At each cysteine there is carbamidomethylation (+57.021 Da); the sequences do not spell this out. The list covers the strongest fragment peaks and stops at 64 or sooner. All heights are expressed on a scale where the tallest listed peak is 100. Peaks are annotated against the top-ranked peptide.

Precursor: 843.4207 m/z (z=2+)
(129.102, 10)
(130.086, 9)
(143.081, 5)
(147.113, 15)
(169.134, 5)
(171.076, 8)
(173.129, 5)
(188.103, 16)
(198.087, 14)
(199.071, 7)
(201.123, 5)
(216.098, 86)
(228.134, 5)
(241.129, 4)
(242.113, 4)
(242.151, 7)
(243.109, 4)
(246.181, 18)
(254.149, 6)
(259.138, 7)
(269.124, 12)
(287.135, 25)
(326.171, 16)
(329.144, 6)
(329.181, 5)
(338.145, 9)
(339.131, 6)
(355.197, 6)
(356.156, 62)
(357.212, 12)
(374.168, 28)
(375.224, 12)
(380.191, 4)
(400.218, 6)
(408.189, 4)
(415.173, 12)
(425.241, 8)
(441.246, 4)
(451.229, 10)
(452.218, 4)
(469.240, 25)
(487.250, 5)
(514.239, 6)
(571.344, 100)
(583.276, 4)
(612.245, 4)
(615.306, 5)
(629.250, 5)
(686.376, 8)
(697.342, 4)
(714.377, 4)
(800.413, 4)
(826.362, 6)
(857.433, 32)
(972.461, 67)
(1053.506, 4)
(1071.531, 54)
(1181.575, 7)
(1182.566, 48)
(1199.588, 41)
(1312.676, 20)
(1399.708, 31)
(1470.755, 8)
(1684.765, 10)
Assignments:
129.102	y1-H2O
130.086	y1-NH3
147.113	y1
173.129	internal SI-CO
188.103	a2
198.087	b2-H2O
199.071	b2-NH3
201.123	internal SI
216.098	b2
228.134	internal QV
242.151	internal IQ
246.181	y2
259.138	a3
269.124	b3-H2O
287.135	b3
326.171	internal PVE
329.181	internal SIQ
356.156	b4-H2O
357.212	y3-H2O
374.168	b4
375.224	y3
400.218	internal ASIQ
425.241	internal PVEV
469.240	b5-H2O
487.250	b5
571.344	y5
615.306	b6
686.376	y6
714.377	b7
800.413	y7
857.433	y8
972.461	y9
1071.531	y10
1181.575	y11-H2O
1182.566	y11-NH3
1199.588	y11
1312.676	y12
1399.708	y13
1470.755	y14
Likeliest peptide: NTASIQVDGNDPVEVK (confident, 99%)
Elemental formula: C70H116N20O28; Calculated monoisotopic mass: 1684.8268 Da; Measured neutral mass: 1684.827 Da

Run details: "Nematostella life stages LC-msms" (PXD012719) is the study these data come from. The sample comes from Nematostella vectensis. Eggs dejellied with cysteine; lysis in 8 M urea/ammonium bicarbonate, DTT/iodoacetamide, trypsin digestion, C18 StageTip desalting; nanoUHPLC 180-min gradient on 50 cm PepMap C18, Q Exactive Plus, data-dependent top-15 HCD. The peptides come from proteins digested with trypsin. The software merged each recognised isotope cluster into one peak at charge 1.